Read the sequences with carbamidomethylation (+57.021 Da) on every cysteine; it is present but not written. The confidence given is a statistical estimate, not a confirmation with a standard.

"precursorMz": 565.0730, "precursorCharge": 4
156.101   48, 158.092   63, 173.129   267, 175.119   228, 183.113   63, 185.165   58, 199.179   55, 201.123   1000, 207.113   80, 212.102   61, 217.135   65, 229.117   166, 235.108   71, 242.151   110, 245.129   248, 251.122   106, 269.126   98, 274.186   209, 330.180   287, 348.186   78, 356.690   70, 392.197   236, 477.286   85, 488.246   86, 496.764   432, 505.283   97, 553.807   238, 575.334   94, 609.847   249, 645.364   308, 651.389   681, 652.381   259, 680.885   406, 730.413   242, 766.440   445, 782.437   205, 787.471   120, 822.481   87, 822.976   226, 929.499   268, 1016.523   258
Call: DIANTVLAVAALLPACRPHVR
Certainty: 90%
Next best: none
PTMs: only the fixed ones
Formula: C99H169N31O27S
Precursor error: +4.6 ppm
Matched intensity: 42%
Backbone bonds with an ion: 9 of 20
Protein match: Telomerase protein component 1 (Tep1, P97499)
Residues: 307-327
Explained peaks:
| m/z | ion |
|---|---|
| 201.123 | a2 |
| 496.764 | y8++ |
| 680.885 | y12++ |
| 645.364 | y11++ |
| 609.847 | y10++ |
| 730.413 | y13++ |
| 175.119 | y1 |
| 274.186 | y2 |
| 229.117 | b2 |
| 242.151 | AVA internal |
| 822.481 | y15++ |
| 488.246 | y8-NH3++ |
| 158.092 | y1-NH3 |

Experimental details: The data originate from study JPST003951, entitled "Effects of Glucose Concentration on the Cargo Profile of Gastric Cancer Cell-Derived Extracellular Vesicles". Sample source (organism): Mus musculus. Sample conditions: strain: GAN-KP gastric cancer cells; material: extracellular vesicles from conditioned medium. For digestion, trypsin was used. Instrument of acquisition: Q Exactive.